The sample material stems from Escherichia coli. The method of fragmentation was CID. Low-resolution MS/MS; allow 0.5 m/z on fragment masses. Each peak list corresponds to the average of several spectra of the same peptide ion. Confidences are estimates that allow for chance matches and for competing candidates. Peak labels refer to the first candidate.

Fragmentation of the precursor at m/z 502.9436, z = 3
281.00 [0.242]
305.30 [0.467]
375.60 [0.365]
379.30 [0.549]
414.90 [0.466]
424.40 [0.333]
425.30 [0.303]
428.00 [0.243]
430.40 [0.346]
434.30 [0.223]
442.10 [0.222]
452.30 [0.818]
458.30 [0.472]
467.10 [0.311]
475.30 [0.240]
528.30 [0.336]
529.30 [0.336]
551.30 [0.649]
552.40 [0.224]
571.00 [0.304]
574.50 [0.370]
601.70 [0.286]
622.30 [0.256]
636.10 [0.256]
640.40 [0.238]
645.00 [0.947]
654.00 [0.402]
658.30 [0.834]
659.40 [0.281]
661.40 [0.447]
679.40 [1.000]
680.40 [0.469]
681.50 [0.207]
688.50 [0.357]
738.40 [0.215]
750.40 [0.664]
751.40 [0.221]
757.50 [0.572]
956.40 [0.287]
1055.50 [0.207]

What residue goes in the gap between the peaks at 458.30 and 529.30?
Subtraction gives 71.00, which matches the residue mass of alanine (A) (71.04).

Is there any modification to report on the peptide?
No, none.

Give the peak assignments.
679.40 is y6; 658.30 is b7; 452.30 is y4; 750.40 is y7; 551.30 is y5; 757.50 is b8; 379.30 is b8++; 458.30 is b5; 680.40 is y6 isotope; 305.30 is y3; 414.90 is b9++; 654.00 is y13++; 375.60 is y7++; 529.30 is b6; 528.30 is b11++; 956.40 is b10; 659.40 is b7 isotope; 640.40 is b7-H2O; 552.40 is y5 isotope; 434.30 is y4-H2O; 751.40 is y7 isotope; 1055.50 is b11

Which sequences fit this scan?
LSSAVAEVAQVFGTK
Posterior probability: 0.99

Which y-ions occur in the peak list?
y3, y4, y5, y6, y7 and y13.

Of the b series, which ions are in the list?
b5, b6, b7, b8, b9, b10 and b11.